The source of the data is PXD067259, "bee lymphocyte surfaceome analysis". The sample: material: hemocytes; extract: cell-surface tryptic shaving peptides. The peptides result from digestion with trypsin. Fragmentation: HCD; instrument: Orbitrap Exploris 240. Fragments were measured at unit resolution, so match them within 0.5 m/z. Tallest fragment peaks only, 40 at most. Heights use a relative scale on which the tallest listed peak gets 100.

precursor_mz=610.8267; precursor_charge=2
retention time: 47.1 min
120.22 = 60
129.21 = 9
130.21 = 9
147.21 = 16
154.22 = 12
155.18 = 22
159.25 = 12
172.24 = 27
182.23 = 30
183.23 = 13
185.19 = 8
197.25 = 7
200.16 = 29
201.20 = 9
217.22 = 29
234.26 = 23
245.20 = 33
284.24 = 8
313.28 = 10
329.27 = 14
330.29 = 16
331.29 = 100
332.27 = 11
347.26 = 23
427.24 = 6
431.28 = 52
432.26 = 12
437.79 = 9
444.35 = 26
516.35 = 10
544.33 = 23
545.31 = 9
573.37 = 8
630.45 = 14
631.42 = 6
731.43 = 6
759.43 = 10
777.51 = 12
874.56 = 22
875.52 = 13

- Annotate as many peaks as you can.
  147.21 is y_1 | 234.26 is y_2 | 331.29 is y_3 | 630.45 is y_5 | 777.51 is y_6 | 874.56 is y_7 | 437.79 is y_7^2 | 200.16 is b_2 | 347.26 is b_3 | 129.21 is y_1-H2O | 130.21 is y_1-NH3 | 217.22 is y_2-NH3 | 313.28 is y_3-H2O | 182.23 is b_2-H2O | 329.27 is b_3-H2O | 330.29 is b_3-NH3 | 427.24 is b_4-NH3 | 573.37 is b_5-H2O | 759.43 is b_6-H2O | 172.24 is a_2 | 444.35 is b_4 or y_4 | 120.22 is F immonium | 159.25 is W immonium | 631.42 is y_5 M+1 | 875.52 is y_7 M+1

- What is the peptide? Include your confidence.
  QAFPFWLPSK 99%

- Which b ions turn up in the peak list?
  b2 and b3.